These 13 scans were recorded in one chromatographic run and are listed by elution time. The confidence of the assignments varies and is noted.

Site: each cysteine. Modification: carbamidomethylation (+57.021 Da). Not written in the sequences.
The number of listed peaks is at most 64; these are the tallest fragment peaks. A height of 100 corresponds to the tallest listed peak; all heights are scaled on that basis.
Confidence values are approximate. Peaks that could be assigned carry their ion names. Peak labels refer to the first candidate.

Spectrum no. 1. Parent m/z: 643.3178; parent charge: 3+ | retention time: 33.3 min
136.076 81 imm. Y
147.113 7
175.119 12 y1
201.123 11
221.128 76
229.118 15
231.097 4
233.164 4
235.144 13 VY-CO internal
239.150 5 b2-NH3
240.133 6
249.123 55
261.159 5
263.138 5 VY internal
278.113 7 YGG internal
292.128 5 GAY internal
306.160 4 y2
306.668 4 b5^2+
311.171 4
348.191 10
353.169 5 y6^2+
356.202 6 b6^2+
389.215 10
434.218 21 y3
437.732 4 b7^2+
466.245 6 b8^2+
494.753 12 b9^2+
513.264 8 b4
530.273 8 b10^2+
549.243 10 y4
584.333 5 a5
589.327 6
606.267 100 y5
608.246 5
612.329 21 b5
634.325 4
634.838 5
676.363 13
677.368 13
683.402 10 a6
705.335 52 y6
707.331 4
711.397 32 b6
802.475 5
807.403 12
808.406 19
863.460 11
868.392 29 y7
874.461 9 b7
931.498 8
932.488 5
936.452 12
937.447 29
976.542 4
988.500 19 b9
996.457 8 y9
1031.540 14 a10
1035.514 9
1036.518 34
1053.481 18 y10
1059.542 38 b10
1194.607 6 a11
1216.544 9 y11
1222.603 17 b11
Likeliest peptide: VRPCVVYGGAYVGDQMR at M+1
P(correct): 0.99
Modifications: only the fixed ones; Calculated mass: 1925.9240 Da; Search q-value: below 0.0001; Neutral mass: 1926.932 Da (M+1 peak)

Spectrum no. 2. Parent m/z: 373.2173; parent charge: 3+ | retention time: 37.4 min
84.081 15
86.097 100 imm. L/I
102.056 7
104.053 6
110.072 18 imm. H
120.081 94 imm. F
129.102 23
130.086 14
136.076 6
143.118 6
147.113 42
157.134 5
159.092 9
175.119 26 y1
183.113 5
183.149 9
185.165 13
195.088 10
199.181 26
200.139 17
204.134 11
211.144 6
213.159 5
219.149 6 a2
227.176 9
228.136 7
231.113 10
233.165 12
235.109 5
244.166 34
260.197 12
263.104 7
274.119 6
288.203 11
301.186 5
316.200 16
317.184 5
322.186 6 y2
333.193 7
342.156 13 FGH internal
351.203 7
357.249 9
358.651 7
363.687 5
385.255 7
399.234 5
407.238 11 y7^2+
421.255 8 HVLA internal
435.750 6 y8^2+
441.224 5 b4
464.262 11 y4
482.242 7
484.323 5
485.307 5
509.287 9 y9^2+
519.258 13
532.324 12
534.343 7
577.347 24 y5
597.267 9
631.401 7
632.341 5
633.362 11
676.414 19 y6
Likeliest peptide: VFGHVLAAFR at M+1
P(correct): 0.99
Modifications: none; Calculated mass: 1115.6240 Da; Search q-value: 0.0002; Neutral mass: 1116.630 Da (M+1 peak)

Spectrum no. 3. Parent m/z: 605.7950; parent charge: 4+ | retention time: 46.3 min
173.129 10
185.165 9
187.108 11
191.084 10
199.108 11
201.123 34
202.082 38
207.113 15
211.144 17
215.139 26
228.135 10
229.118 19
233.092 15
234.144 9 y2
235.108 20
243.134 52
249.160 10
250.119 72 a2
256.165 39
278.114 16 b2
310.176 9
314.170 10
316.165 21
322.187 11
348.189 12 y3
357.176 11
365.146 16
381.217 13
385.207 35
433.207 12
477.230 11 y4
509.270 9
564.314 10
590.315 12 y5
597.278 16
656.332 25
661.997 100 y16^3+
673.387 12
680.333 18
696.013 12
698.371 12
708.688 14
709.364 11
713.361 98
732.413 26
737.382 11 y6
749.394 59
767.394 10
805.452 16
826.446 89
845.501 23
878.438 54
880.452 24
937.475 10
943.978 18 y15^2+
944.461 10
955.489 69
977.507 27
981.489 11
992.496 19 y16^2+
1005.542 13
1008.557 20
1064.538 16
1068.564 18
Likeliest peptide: NYGTPEEEQHRLEVFLENSK at M+1
P(correct): 0.90
Modifications: none; Calculated mass: 2418.1452 Da; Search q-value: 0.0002; Neutral mass: 2419.151 Da (M+1 peak)

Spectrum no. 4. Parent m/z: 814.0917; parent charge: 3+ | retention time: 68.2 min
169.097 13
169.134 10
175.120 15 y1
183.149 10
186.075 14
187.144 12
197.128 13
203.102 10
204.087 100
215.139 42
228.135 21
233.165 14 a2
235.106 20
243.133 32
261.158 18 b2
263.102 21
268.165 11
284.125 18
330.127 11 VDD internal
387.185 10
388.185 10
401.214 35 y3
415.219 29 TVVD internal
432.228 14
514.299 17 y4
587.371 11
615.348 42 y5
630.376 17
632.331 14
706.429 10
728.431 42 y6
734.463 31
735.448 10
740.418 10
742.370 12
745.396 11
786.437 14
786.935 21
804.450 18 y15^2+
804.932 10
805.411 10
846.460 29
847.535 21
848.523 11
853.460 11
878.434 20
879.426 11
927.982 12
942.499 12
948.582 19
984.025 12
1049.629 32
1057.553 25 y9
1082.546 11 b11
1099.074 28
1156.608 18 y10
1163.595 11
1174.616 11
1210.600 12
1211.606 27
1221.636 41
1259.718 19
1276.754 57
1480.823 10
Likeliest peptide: IFTSNGNPPPGTVVDDVITLPER at M+2
P(correct): 0.80
Not ruled out: IFTSN[Deamidated]GNPPPGTVVDDVITLPER at M+1 0.05
Deamidation and a 13C precursor both add about 1 Da.
Neutral mass: 2439.253 Da (M+2 peak)

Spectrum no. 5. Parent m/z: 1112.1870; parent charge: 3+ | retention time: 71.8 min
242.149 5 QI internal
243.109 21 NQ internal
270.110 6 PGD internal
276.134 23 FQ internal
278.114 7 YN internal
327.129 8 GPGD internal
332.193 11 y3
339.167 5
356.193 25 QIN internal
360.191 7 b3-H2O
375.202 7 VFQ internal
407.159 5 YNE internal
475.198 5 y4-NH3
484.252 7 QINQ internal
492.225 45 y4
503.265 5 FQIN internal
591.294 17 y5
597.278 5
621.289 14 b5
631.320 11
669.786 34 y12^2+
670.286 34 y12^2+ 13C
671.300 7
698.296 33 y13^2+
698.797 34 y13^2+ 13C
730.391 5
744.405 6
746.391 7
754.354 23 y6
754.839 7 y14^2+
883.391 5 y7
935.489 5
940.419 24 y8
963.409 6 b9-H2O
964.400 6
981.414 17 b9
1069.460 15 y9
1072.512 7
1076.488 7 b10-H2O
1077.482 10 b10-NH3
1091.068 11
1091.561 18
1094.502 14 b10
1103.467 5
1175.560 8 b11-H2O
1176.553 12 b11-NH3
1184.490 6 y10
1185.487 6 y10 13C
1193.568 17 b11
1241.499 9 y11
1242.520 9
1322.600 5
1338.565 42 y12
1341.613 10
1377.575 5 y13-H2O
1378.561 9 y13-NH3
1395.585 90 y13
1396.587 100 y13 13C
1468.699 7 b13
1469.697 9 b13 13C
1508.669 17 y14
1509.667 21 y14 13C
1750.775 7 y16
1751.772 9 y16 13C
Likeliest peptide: LTYNESTGDIVFQINQIGPGDEGEYVCNAK at M+3
P(correct): 0.95
Modifications: only the fixed ones; Calculated mass: 3330.5351 Da; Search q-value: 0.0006; Neutral mass: 3333.539 Da (M+3 peak)

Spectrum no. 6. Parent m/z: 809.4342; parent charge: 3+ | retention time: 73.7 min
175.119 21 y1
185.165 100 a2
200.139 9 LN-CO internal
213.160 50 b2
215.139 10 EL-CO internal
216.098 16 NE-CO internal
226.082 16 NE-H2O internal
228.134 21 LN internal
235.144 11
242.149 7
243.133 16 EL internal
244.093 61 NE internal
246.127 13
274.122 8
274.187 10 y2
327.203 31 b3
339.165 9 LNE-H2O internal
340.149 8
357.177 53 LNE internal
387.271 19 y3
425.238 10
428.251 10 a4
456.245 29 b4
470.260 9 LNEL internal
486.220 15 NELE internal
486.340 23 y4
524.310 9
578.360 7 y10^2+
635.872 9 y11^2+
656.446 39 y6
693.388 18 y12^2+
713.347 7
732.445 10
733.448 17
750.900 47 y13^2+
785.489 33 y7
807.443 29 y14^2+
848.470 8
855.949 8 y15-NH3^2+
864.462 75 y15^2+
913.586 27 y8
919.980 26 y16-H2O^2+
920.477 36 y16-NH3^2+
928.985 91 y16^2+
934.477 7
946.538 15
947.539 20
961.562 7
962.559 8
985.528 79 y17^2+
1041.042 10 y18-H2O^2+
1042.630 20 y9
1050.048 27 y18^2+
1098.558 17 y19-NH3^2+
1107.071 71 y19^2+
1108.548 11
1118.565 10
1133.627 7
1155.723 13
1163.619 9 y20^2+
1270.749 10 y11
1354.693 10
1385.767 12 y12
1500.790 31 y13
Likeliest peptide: VLNELENIDDDLEKEGIVIVR at M+1
P(correct): 0.99
Modifications: none; Calculated mass: 2424.2748 Da; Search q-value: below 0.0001; Neutral mass: 2425.281 Da (M+1 peak)

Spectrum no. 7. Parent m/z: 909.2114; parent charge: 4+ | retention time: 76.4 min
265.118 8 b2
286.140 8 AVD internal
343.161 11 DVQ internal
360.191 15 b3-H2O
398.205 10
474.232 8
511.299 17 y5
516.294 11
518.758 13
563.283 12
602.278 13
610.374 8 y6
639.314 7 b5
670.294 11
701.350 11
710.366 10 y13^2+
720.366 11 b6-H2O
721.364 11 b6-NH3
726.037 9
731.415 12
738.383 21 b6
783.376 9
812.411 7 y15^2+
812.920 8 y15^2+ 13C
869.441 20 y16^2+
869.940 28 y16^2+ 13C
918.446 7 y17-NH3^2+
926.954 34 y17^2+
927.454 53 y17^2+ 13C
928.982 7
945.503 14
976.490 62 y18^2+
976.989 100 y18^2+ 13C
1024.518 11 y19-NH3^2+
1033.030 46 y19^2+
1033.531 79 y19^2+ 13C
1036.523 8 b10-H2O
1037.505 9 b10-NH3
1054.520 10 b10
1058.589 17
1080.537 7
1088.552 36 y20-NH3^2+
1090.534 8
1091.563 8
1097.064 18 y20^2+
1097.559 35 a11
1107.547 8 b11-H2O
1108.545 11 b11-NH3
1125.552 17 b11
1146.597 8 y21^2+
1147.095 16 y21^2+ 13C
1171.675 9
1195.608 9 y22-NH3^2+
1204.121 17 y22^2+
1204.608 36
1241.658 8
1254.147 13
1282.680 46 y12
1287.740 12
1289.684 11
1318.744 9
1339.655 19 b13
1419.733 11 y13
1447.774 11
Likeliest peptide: YTLFNVGTSAAVDVQLVDNGFHPEAFEVVGGHLK at M+3
P(correct): 0.75
Not ruled out: YTLFNVGTSAAVDVQ[Deamidated]LVDNGFHPEAFEVVGGHLK at M+2 0.15; YTLFNVGTSAAVDVQLVDN[Deamidated]GFHPEAFEVVGGHLK at M+2 0.05
Deamidation and a 13C precursor both add about 1 Da.
Neutral mass: 3632.816 Da (M+3 peak)

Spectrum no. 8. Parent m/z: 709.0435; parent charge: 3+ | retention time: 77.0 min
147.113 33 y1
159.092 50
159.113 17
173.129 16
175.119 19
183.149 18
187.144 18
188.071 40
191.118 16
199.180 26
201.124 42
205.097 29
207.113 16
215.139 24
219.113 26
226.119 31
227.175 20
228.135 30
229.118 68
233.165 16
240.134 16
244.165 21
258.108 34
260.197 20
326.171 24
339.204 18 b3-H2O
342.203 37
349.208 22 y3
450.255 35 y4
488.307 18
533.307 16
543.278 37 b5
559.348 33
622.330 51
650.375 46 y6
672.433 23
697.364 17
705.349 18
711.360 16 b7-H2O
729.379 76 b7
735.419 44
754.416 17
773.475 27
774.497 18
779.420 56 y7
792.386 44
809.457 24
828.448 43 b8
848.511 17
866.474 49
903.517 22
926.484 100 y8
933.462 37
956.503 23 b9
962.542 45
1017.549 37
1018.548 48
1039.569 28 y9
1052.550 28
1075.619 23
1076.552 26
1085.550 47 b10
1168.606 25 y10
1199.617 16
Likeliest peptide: KVEADSVVQEIFESITTTK at M+1
P(correct): 0.99
Modifications: none; Calculated mass: 2123.0998 Da; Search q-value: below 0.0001; Neutral mass: 2124.109 Da (M+1 peak)

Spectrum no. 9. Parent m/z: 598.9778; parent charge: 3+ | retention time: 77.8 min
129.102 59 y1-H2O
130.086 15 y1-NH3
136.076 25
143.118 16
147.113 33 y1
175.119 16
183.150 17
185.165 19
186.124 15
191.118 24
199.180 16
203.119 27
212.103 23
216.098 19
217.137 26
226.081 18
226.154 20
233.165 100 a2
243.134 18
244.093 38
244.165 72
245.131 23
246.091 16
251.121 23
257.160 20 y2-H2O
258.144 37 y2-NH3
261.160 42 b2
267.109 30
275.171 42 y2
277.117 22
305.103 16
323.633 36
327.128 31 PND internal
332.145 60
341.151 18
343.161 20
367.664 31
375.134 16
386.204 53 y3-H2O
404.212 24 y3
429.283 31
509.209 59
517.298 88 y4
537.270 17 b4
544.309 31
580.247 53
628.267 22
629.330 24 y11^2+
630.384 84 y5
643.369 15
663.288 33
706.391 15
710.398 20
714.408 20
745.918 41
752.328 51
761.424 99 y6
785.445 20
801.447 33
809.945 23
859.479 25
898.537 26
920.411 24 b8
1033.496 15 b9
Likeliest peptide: FIFEPNDGLMLLEQK at M+1
P(correct): 0.99
Modifications: none; Calculated mass: 1792.9070 Da; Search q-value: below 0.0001; Neutral mass: 1793.912 Da (M+1 peak)

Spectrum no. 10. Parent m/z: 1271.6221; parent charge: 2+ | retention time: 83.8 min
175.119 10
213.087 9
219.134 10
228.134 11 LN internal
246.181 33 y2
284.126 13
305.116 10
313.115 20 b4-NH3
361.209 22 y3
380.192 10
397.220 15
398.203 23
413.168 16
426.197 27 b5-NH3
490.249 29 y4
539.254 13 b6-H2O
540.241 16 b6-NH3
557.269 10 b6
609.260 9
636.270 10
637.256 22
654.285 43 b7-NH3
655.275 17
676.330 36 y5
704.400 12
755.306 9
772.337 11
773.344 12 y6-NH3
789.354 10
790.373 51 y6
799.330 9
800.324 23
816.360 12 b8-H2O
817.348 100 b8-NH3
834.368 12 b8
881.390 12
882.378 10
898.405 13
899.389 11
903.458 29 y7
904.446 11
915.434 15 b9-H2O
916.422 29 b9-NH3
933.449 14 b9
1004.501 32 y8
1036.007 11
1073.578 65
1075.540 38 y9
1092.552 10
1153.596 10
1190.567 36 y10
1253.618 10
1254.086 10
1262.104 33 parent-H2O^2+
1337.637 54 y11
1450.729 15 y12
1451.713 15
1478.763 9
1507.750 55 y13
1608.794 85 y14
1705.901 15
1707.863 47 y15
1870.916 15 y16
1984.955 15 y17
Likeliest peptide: QGSGLNNYVTGLFDATLNWEDVK at M+1
P(correct): 0.99
Modifications: none; Calculated mass: 2540.2183 Da; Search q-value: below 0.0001; Neutral mass: 2541.230 Da (M+1 peak)

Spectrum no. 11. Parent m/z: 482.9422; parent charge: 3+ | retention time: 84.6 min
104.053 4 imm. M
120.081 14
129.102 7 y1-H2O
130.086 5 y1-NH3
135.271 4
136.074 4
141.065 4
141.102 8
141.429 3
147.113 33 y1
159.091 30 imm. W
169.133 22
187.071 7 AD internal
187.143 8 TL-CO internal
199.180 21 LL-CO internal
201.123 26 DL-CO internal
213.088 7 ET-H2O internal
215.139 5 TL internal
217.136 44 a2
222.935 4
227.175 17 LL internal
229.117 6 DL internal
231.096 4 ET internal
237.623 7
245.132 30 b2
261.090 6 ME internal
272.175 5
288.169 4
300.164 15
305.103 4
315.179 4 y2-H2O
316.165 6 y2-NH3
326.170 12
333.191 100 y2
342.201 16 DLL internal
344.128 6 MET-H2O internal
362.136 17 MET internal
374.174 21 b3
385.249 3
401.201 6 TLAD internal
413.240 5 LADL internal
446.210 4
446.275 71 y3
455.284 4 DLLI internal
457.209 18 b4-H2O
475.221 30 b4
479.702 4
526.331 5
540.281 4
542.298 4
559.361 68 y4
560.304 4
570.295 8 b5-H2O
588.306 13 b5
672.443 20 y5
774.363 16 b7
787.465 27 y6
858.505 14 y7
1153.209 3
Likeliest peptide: LMETLADLLIWK at M+1
P(correct): 0.99
Modifications: none; Calculated mass: 1444.8000 Da; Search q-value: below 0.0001; Neutral mass: 1445.805 Da (M+1 peak)

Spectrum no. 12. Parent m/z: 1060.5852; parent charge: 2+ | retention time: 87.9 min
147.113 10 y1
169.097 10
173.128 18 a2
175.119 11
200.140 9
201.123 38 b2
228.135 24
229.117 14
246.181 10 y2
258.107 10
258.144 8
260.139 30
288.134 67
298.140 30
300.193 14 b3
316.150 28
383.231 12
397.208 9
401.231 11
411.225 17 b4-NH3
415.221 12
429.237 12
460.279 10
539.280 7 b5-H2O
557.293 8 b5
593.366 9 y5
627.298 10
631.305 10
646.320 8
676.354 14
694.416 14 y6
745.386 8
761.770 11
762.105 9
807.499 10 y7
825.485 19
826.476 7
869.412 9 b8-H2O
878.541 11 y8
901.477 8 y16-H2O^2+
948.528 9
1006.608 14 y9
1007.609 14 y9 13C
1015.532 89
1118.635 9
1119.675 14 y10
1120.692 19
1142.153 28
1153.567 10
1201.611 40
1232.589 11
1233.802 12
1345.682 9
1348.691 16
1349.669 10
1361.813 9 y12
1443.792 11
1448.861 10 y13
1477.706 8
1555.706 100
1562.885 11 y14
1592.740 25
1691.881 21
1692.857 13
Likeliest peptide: SLVQENSQ[Deamidated]LLQALTSFIVK at M+1
P(correct): 0.85
Modifications: deamidation on Q8; Calculated mass: 2118.1572 Da; Neutral mass: 2119.156 Da (M+1 peak)

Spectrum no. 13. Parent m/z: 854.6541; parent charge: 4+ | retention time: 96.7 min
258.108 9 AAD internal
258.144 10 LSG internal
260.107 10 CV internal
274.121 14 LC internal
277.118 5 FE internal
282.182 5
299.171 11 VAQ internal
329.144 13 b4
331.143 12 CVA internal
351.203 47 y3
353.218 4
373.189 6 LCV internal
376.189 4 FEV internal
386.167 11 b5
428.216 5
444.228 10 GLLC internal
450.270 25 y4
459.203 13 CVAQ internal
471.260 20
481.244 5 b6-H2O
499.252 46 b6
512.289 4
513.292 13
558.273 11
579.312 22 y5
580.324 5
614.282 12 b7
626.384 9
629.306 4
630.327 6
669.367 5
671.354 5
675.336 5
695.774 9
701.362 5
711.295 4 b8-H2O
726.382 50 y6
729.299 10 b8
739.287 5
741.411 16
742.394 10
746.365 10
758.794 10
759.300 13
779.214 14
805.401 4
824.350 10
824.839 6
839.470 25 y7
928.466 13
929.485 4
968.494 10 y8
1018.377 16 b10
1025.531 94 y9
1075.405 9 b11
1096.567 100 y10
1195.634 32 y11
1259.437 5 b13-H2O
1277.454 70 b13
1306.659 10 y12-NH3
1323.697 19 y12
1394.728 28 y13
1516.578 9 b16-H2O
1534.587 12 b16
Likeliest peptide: AAADGIDDCEGSDLSGLLCVAQVAGELFEVFGK at M+2
P(correct): 0.99
Modifications: only the fixed ones; Calculated mass: 3412.5803 Da; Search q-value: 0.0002; Neutral mass: 3414.587 Da (M+2 peak)

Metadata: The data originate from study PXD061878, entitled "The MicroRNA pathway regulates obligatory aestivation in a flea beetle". Sample: Psylliodes chrysocephalus. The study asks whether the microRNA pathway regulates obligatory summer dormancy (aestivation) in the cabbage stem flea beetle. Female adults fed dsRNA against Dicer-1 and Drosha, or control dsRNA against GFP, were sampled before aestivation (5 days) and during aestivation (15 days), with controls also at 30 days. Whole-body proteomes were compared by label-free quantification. The peptides come from proteins digested with trypsin. The spectra come from Q Exactive, and fragmentation was by HCD.